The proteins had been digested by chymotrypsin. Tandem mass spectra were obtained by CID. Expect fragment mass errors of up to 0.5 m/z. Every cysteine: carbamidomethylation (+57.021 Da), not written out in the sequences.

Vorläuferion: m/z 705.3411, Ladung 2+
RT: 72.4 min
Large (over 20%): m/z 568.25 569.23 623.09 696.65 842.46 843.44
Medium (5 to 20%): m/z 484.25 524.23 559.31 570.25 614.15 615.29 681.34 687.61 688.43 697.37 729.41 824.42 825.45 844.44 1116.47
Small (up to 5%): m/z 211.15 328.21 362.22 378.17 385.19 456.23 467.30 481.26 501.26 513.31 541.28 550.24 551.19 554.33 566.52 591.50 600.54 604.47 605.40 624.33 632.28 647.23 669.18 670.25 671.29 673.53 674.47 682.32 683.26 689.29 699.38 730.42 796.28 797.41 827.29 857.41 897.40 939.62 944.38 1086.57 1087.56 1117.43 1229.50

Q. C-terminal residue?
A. It is phenylalanine (F).

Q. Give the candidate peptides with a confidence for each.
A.
  ENRLTDIPM[Oxidation]GTF, very strong

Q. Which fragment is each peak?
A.
513.31  b4
550.24  y5-H2O
551.19  y5-H2O isotope
568.25  y5
569.23  y5 isotope
614.15  b5 or b11-H2O++
623.09  b11++
681.34  y6
682.32  y6 isotope
696.65  p-H2O++
729.41  b6
730.42  b6 isotope
796.28  y7
797.41  y7 isotope
824.42  b7-H2O
842.46  b7
843.44  b7 isotope
1086.57  b9

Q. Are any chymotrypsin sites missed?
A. 1, on the C-terminal side of L4.